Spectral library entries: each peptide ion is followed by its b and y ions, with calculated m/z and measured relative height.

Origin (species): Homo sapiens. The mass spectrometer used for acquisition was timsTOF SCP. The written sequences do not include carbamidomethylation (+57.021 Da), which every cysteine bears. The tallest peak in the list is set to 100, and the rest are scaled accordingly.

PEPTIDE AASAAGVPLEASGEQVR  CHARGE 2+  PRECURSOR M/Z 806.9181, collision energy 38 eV
301.151 84 b(4)
372.188 100 b(5)
429.209 33 b(6)
528.278 72 b(7)
625.330 48 b(8)
675.342 64 y(6)
738.414 57 b(9)
746.379 27 y(7)
938.494 18 b(11)
988.506 57 y(9)
1085.559 82 y(10)
1184.627 38 y(11)
1241.648 16 y(12)

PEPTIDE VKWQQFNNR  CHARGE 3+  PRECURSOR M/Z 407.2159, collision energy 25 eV
403.205 100 y(3)
550.273 92 y(4)
678.332 81 y(5)
806.390 46 y(6)
992.470 53 y(7)

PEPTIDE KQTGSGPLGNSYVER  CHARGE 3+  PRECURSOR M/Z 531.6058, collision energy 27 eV
358.208 34 b(3)
385.214 80 b(8)(2+)
403.230 57 y(3)
502.262 48 b(5)
514.262 82 b(11)(2+)
559.283 100 b(6)
566.293 39 y(4)
595.794 64 b(12)(2+)
653.325 61 y(5)
656.336 26 b(7)
767.368 43 y(6)
769.420 41 b(8)
824.390 48 y(7)
826.442 40 b(9)
937.474 54 y(8)
940.485 53 b(10)